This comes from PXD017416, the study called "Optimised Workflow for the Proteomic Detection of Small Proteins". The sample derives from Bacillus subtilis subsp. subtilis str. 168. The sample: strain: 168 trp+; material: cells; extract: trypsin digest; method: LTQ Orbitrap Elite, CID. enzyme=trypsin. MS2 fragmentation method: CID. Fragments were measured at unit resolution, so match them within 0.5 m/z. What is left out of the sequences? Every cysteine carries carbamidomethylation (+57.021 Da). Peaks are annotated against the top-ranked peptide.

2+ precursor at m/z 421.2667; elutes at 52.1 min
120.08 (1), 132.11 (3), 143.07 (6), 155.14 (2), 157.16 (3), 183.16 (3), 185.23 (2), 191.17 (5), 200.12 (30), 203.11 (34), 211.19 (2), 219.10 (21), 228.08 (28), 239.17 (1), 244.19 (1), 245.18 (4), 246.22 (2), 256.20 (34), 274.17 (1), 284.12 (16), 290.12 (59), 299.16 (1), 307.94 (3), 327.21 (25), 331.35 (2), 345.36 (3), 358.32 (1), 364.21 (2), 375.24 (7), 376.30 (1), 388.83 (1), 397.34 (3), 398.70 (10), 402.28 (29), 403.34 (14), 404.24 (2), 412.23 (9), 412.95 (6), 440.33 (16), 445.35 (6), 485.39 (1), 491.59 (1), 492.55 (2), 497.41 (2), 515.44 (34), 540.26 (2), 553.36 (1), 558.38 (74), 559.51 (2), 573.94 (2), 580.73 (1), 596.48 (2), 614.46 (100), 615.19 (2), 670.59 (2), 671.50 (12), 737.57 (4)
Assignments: {"246.22": "y2 +AR", "345.36": "y3 +V", "402.28": "y4 +G", "515.44": "y5 +L", "614.46": "y6 +V", "307.94": "y6 2+", "228.08": "b2 +NI", "327.21": "b3 +V", "440.33": "b4 +L", "497.41": "b5 +G", "157.16": "y1-H2O", "200.12": "a2", "412.23": "prec-H2O 2+"}
Possible sequences: {"NIVLGVAR": "very strong, 99%"}
Modifications: none; Monoisotopic mass: 840.5181 Da; Bond coverage: 5 of 7; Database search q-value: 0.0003; From protein: Fe(3+)-citrate-binding protein YfmC (yfmC, O34348); Species: Bacillus subtilis; Observed mass: 840.519 Da; Stretches of unproven order: N1-I2, A7-R8